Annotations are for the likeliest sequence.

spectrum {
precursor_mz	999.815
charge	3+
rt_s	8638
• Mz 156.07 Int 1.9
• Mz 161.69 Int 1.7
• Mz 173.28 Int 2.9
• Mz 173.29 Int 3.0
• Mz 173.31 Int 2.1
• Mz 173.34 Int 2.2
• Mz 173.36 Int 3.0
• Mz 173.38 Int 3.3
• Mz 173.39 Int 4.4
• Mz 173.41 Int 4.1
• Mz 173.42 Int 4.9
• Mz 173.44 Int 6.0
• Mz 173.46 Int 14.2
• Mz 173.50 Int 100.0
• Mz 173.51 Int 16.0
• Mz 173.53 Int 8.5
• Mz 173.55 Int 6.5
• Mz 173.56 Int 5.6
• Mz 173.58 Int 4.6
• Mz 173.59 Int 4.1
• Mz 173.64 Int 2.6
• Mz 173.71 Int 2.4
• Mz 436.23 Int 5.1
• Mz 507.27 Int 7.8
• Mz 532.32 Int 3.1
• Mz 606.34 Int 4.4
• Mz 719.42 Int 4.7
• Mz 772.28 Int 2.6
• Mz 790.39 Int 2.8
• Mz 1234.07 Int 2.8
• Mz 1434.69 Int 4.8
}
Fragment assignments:
436.23,y4
507.27,y5 +A
606.34,y6 +V
719.42,y7 +L
1434.69,y13
532.32,b5
Possible peptides: {"ITAFVPNDGC[+58.0055]LNFIEENDEVLVAGFGR": "tentative"}

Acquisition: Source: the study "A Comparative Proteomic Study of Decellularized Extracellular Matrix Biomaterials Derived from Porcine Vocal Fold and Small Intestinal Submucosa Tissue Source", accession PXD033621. The sample was taken from Sus scrofa. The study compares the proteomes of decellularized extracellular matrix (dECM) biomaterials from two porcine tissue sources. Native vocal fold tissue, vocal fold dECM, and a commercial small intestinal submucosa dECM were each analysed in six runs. Sample conditions: material: vocal fold; treatment: native (not decellularized). Cleaved with trypsin. Instrument used: Orbitrap Fusion.